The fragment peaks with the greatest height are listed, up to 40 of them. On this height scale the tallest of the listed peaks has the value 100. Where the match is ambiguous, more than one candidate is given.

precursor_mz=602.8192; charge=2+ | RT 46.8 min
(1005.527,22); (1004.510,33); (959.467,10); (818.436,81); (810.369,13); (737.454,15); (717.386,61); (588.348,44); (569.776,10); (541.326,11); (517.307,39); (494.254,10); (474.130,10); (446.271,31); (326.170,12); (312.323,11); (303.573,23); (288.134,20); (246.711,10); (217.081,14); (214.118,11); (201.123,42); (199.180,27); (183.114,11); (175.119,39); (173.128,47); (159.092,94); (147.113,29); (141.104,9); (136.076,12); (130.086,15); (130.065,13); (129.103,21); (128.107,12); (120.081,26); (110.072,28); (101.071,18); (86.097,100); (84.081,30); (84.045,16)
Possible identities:
1) VTWTEAAGTIR	very high
Monoisotopic mass: 1203.6248 Da
Mass error: -0.8 ppm
Matched intensity: 62%
Backbone bonds with an ion: 7 of 10
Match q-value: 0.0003
Protein match: Quinone oxidoreductase-like protein 1 (CRYZL1, Q59A28)
Order not shown by the fragments: V1-T2, G8-I10
Labelled peaks:
- E-H2O immonium, 84.05
- L/I immonium, 86.10
- W immonium, 159.09
- a2, 173.13
- y1, 175.12
- b2-H2O, 183.11
- b2, 201.12
- int TW, 288.13
- y4, 446.27
- y9-NH3²⁺, 494.25
- y5, 517.31
- y6, 588.35
- y7, 717.39
- y8, 818.44
- y9, 1004.51

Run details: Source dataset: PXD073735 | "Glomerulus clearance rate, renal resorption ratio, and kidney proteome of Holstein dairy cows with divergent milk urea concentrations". This one is from Bos taurus. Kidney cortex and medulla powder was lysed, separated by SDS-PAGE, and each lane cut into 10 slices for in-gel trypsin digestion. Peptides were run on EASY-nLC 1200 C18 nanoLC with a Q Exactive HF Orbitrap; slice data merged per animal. The sample: strain: German Holstein; material: kidney cortex and medulla; medium: total mixed ration, 15% crude protein. Digestion was done with trypsin. The experiment used Q Exactive HF as its mass spectrometer.